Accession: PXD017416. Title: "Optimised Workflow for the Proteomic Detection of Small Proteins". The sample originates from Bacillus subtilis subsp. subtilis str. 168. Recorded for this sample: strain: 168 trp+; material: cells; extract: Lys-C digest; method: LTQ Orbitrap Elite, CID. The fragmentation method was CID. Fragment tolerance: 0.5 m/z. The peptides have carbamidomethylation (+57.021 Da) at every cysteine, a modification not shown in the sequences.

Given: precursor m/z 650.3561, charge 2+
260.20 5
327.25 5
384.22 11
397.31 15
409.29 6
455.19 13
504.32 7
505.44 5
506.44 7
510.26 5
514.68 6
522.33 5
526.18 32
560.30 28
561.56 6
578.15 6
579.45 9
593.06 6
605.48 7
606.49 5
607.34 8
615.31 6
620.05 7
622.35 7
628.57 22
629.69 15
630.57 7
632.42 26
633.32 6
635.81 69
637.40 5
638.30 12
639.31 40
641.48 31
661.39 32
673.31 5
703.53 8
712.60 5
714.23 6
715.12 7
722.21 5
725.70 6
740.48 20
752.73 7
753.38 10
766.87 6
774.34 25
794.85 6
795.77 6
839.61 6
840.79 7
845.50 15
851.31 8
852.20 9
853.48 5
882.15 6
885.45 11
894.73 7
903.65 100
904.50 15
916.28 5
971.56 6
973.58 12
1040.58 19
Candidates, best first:
1. [Carbamyl]-VLAGAAITYHQL	90%
Mods: carbamylation on the N-terminus | Molecular formula: C59H94N16O17 | Calculated monoisotopic mass: 1298.6983 Da | Error: -0.5 ppm | Share of listed intensity explained: 53% | Protein match: Putative amidohydrolase YhaA (yhaA, O07598) | Residues: 385-396 | Taxon: Bacillus subtilis | Observed mass: 1298.698 Da | Stretches of unproven order: L2-A3, Q11-L12
Matched peaks:
903.65  b9
639.31  b7
526.18  b6
661.39  y5
641.48  p-18^2
560.30  y4
774.34  y6
740.48  b8
1040.58  b10
845.50  y7
397.31  y3
904.50  b9+i
455.19  b5
973.58  y9
384.22  b4
885.45  b9-18
579.45  y11^2
260.20  y2
327.25  b3